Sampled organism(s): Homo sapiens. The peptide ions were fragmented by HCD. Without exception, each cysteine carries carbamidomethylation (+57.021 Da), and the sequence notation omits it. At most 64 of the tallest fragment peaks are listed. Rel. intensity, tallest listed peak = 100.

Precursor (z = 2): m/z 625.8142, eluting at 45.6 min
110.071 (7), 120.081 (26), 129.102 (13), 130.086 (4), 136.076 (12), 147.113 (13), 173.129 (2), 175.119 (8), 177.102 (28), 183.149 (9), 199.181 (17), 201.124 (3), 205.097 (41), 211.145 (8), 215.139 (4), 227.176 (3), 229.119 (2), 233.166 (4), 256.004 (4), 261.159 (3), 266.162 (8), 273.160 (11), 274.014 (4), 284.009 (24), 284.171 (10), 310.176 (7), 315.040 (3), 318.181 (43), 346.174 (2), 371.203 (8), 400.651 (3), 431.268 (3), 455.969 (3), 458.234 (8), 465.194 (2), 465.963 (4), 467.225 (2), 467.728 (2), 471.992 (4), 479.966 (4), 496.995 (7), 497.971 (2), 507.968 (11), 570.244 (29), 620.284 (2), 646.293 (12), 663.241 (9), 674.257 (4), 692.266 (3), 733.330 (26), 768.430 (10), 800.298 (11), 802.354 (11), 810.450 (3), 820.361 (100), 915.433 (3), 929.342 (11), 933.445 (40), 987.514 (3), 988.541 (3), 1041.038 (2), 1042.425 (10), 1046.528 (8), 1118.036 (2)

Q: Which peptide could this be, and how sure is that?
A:
1) GFLISSGMSSHK [99%]

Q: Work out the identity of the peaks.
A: {"110.071": "imm(H)", "120.081": "imm(F)", "129.102": "y1-18", "130.086": "y1-17", "147.113": "y1", "173.129": "internal IS-28", "177.102": "a2", "199.181": "internal LI-28", "201.124": "internal IS", "205.097": "b2", "227.176": "internal LI", "233.166": "internal FL-28", "261.159": "internal FL", "266.162": "y2-18", "284.171": "y2", "318.181": "b3", "371.203": "y3", "431.268": "b4", "458.234": "y4", "467.225": "y9(2+)", "467.728": "y9(2+)+i", "646.293": "y6", "733.330": "y7", "802.354": "y8-18", "820.361": "y8", "915.433": "y9-18", "933.445": "y9", "1046.528": "y10"}

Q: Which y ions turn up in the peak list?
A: y1, y2, y3, y4, y6, y7, y8, y9 and y10.

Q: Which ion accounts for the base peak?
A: That peak, m/z 820.361, is y8: the last 8 residues (SSGMSSHK), charge 1+.

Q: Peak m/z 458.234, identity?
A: For m/z 458.234, the assignment is y4: the last 4 residues (SSHK), charge 1+.

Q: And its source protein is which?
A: Transcription initiation factor TFIID subunit 7-like (TAF7L, Q5H9L4), residues 299 to 310.